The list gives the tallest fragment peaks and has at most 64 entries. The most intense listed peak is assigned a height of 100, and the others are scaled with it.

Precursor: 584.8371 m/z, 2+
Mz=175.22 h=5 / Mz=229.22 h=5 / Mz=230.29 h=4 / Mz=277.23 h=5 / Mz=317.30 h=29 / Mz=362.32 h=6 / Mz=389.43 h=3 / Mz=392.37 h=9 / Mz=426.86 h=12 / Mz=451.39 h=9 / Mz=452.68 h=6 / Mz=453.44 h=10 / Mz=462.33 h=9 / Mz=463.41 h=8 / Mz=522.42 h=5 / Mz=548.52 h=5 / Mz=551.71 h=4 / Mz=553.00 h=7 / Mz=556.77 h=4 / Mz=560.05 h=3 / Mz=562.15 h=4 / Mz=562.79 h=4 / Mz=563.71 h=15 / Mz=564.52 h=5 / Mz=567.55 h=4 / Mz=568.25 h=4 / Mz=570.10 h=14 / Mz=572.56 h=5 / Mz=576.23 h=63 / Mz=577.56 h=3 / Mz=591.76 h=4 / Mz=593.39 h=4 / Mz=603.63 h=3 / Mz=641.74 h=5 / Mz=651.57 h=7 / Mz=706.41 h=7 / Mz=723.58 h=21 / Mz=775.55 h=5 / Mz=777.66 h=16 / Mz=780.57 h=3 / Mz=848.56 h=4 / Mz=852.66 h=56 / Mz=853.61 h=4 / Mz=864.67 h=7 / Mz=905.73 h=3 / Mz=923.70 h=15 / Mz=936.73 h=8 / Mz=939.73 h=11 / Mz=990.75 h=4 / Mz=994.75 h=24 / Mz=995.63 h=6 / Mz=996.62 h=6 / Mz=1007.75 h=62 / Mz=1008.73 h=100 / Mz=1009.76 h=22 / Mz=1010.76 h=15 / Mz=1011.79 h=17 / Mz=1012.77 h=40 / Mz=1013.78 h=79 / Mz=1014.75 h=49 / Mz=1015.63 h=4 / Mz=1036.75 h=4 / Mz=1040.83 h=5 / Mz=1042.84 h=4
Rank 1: (tmtpro)-SALFEAAR
ID confidence: 0.99
Competing matches: none
Modified residues: a TMTpro tag on the N-terminus; Mass error: +2.0 ppm; Bonds covered: 6 of 7; Observed mass: 1167.660 Da; Order not fixed by the main ion series: A2-L3
Peak labels: 175.22 y1, 229.22 y2-NH3, 317.30 y3, 389.43 y7++, 392.37 b1, 548.52 a3, 576.23 precursor-H2O++, 593.39 y5, 723.58 b4, 777.66 y7, 852.66 b5, 853.61 b5 iso1, 905.73 b6-H2O, 923.70 b6, 994.75 b7, 995.63 b7 iso1

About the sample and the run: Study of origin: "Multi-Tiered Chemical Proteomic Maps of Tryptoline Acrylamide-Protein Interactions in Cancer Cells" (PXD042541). The sample material stems from Homo sapiens. Sample conditions: strain: Ramos; material: cells. Proteins were proteolysed with trypsin. Ions fragmented via CID. Fragment tolerance: 0.5 m/z.